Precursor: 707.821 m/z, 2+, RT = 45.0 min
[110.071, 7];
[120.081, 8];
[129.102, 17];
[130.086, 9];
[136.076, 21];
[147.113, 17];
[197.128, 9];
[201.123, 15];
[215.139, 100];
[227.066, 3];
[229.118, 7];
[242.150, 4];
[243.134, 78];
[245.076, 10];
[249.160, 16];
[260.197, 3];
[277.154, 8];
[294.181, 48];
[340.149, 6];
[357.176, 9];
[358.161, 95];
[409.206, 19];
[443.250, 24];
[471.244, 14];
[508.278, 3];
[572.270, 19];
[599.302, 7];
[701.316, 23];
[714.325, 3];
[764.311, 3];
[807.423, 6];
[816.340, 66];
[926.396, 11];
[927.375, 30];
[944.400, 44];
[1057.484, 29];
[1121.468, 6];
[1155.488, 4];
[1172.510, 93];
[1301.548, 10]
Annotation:
147.11 y1
294.18 y2
409.21 y3
572.27 y4
701.32 y5
816.34 y6
944.40 y7
1057.48 y8
1172.51 y9
1301.55 y10
243.13 b2
358.16 b3
471.24 b4
599.30 b5
714.33 b6
1121.47 b9
129.10 y1-H2O
130.09 y1-NH3
277.15 y2-NH3
926.40 y7-H2O
927.38 y7-NH3
1155.49 y9-NH3
340.15 b3-H2O
215.14 a2
443.25 a4
201.12 int. DL-CO
227.07 int. ED-H2O
229.12 int. DL
242.15 int. LQ
245.08 int. ED
357.18 int. DLQ
120.08 imm(F)
136.08 imm(Y)
Candidates: {"LEDLQDEYDFK": "secure"}
Monoisotopic mass: 1413.6300 Da
Explained intensity: 95%
Cleavages seen: 10 of 10

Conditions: In terms of species, the sample is from Homo sapiens. Fragment ions were generated by HCD.